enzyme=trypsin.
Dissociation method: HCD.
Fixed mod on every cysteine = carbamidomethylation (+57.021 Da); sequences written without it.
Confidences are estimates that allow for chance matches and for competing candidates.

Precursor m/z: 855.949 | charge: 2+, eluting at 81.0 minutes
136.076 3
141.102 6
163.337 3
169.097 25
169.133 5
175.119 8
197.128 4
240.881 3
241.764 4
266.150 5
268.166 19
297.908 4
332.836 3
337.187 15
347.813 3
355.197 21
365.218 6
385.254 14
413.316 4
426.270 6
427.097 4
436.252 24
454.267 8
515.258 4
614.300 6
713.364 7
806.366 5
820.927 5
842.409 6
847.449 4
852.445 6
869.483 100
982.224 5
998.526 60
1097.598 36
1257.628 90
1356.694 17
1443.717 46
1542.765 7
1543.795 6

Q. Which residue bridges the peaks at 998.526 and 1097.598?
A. Observed 99.072, residue mass 99.068, matched to valine (V).

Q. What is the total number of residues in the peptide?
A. Length: 16 residues.

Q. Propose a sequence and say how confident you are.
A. APVSVCVEPTASQPLR, 99%

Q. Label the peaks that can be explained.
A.
y1: 175.119
y3: 385.254
y8: 869.483
y9: 998.526
y10: 1097.598
y11: 1257.628
y12: 1356.694
y13: 1443.717
b2: 169.097
b3: 268.166
b4: 355.197
b5: 454.267
b6: 614.300
b7: 713.364
b8: 842.409
y8-NH3: 852.445
b4-H2O: 337.187
b5-H2O: 436.252
a2: 141.102
a5: 426.270
internal PV-CO: 169.133
internal PV: 197.128

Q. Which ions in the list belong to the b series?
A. b2, b3, b4, b5, b6, b7 and b8.

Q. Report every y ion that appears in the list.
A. y1, y3, y8, y9, y10, y11, y12 and y13.